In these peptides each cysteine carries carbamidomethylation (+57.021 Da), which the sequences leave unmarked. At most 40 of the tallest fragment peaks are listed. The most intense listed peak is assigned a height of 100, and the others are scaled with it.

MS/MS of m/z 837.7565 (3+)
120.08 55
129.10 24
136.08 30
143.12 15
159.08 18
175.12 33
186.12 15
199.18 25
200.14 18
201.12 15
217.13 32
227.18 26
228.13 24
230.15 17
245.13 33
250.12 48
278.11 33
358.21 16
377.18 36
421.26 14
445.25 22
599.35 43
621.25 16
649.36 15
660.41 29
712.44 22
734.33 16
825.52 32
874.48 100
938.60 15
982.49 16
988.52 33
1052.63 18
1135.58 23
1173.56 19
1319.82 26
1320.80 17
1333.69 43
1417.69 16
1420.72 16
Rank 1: NYVEDIPFLSPTFNPQEVFVR (confidence 0.99)
Calculated mass: 2510.2482 Da; Bonds covered: 12 of 20; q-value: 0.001; Measured neutral mass: 2510.248 Da; Order not fixed by the main ion series: N1-Y2, E4-D5, P7-L9, P11-T12, P15-Q16, E17-V18, F19-V20
Explained peaks: 874.48: y7, 120.08: immonium F, 250.12: a2, 1333.69: y11, 377.18: b3, 175.12: y1, 245.13: PF internal, 278.11: b2, 988.52: y8, 217.13: PF-CO internal, 136.08: immonium Y, 1135.58: y9, 445.25: PFLS internal, 358.21: IPF internal, 621.25: b5, 734.33: b6, 1420.72: y12, 201.12: LS internal, 649.36: y5, 421.26: y3

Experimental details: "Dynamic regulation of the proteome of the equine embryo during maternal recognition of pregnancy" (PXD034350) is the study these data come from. Derived from Equus caballus. The study examines how the proteome and transcriptome of the equine embryo change during maternal recognition of pregnancy. Embryos were collected by uterine flushing from mares on days 10 to 13 after ovulation, and proteins were compared mainly between small (≤5 mm) and large (≥7 mm) embryos. Embryo samples concentrated on 10K Amicon filters, short SDS-PAGE, in-gel reduction, alkylation, LysC and trypsin digestion; nano-LC on a 50 cm C18 EasySpray column coupled to a Q Exactive HF-X, data-dependent acquisition, MaxQuant analysis. Sample details: material: embryo (conceptus). Proteins were cut into peptides with trypsin. MS2 fragmentation method: HCD.